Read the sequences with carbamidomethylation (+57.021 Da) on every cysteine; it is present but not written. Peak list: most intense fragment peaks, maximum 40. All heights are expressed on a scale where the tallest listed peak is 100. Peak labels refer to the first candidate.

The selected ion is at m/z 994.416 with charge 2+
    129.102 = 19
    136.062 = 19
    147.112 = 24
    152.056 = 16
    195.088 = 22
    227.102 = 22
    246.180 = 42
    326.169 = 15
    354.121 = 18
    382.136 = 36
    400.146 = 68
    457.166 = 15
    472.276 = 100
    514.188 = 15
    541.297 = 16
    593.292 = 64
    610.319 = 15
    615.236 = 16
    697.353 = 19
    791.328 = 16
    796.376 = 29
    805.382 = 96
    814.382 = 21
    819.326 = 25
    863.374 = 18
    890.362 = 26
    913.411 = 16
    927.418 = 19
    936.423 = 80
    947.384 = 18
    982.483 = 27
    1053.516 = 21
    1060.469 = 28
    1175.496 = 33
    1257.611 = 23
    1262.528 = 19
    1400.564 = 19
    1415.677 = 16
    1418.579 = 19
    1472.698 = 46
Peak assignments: 147.112: y1 +K, 246.180: y2 +V, 472.276: y4 +PE, 863.374: y17(2+), 400.146: b3 +MMH, 457.166: b4 +G, 514.188: b5 +G, 615.236: b6 +T, 819.326: b8 +GF, 890.362: b9 +A, 947.384: b10 +G, 1060.469: b11 +I, 1175.496: b12 +D, 1262.528: b13 +S, 129.102: y1-H2O, 541.297: y5-H3PO4, 814.382: y17-H3PO4(2+), 382.136: b3-H2O, 1418.579: b15-H3PO4, 791.328: a8, 195.088: internal-HG, 227.102: internal-PE, 326.169: internal-PEV
Assignment: MMHGGTGFAGIDSSS[Phospho]PEVK (95%)
Modified residues: phosphorylation on S15 | Calculated mass: 1986.8217 Da | Cleavages seen: 14 of 18 | Observed mass: 1986.817 Da | Cleavage: one end was not made by the enzyme

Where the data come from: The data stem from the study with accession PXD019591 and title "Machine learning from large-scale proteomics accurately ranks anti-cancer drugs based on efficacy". In terms of species, the sample is from Homo sapiens. Experimental condition: material: cancer cell line. Digestion: trypsin. Acquisition was done on Q Exactive Plus.